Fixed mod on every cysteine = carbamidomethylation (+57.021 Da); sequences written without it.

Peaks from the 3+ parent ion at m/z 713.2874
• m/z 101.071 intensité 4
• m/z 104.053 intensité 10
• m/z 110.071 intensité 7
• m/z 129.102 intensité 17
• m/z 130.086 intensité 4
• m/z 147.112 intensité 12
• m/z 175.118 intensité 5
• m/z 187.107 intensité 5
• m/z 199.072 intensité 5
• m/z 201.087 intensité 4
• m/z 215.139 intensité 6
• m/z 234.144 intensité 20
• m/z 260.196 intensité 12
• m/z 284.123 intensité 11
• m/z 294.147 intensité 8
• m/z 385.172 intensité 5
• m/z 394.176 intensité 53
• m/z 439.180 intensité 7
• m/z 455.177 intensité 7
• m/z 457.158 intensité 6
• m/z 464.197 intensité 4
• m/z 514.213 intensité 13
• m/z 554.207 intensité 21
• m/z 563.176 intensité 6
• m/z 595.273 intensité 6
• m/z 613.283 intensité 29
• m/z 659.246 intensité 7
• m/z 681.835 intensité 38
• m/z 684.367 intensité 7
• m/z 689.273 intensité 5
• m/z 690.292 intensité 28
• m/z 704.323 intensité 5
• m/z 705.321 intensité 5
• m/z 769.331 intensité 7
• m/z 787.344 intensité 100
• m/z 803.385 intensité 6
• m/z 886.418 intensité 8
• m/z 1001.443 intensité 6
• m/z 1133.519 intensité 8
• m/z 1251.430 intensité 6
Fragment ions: y1 +K at 147.112, y2 +S at 234.144, y4 +DD at 464.197, y6 +PE at 690.292, y7 +P at 787.344, y7^2 at 394.176, y8 +V at 886.418, y9 +D at 1001.443, b7 at 689.273, b12 at 1251.430, y1-H2O at 129.102, y1-NH3 at 130.086, y7-H2O at 769.331, y7-H2O^2 at 385.172, int(AE) at 201.087, int(PPED) at 439.180, int(PEDD) at 457.158, int(PPEDD) at 554.207, immonium Q at 101.071, immonium M at 104.053
Leading candidate: GSSEQAESDNMDVPPEDDSK picked at isotope +1 0.90
Elemental formula: C83H129N23O41S | Share of listed intensity explained: 63% | Bond coverage: 8 of 19 | From protein: Interleukin enhancer-binding factor 3 (ILF3, Q12906) | Taxon: Homo sapiens | Precursor neutral mass: 2136.840 Da (M+1 peak)

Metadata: The origin of the sample is Homo sapiens. Proteolytic enzyme: trypsin. Note that fragmentation was by HCD.